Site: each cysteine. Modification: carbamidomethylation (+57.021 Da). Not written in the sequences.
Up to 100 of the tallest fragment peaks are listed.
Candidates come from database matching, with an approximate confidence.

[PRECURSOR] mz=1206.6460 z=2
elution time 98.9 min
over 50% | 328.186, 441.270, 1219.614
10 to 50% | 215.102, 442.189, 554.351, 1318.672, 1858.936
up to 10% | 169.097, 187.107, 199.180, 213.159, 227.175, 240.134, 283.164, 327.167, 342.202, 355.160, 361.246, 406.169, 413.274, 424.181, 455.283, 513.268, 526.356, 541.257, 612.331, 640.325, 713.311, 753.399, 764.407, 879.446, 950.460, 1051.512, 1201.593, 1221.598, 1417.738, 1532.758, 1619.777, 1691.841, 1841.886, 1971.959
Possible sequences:
#1 DVLLLPAASDVVPATADTSSQLTK, 99%
Mods: none
Molecular formula: C105H178N26O38
Calculated mass: 2411.2795 Da
Error: -0.9 ppm
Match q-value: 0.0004
Measured neutral mass: 2411.277 Da
Order not fixed by the main ion series: D1-V2, P6-S9, P13-A14, T15-A16, T18-Q21, L22-K24
Labelled peaks: 361.246 -> y3 | 764.407 -> y7 | 879.446 -> y8 | 1051.512 -> y10 | 1219.614 -> y12 | 1318.672 -> y13 | 1417.738 -> y14 | 1532.758 -> y15 | 1858.936 -> y19 | 215.102 -> b2 | 328.186 -> b3 | 441.270 -> b4 | 554.351 -> b5 | 1201.593 -> y12-H2O | 1841.886 -> y19-NH3 | 187.107 -> a2 | 413.274 -> a4 | 526.356 -> a5 | 169.097 -> internal PA | 199.180 -> internal LL-CO | 213.159 -> internal VL | 227.175 -> internal LL | 240.134 -> internal PAA | 327.167 -> internal PAAS | 442.189 -> internal PAASD | 541.257 -> internal PAASDV

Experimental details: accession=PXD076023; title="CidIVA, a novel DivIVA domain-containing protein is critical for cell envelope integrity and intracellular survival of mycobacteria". The study examines the function of DivIVA-domain proteins of Mycobacterium smegmatis, here the interaction partners of Msm5083 in lipid biogenesis. Anti-FLAG immunoprecipitates from a strain expressing 3XFLAG-tagged Msm5083 and from a control strain carrying the empty 3XFLAG vector, both grown 12 h, were compared in four biological replicates each. FLAG immunoprecipitation from cell lysates; reduction with TCEP, alkylation with iodoacetamide, trypsin digestion 16 h at 37 °C, C18 cleanup; LC-MS/MS on Orbitrap, Proteome Discoverer results. Sample details: organism: Mycobacterium smegmatis; material: cell lysate immunoprecipitate; treatment: anti-FLAG pull-down; time: 12 h growth. Digestion was done with trypsin. Note that the data were acquired on orbitrap with HCD fragmentation.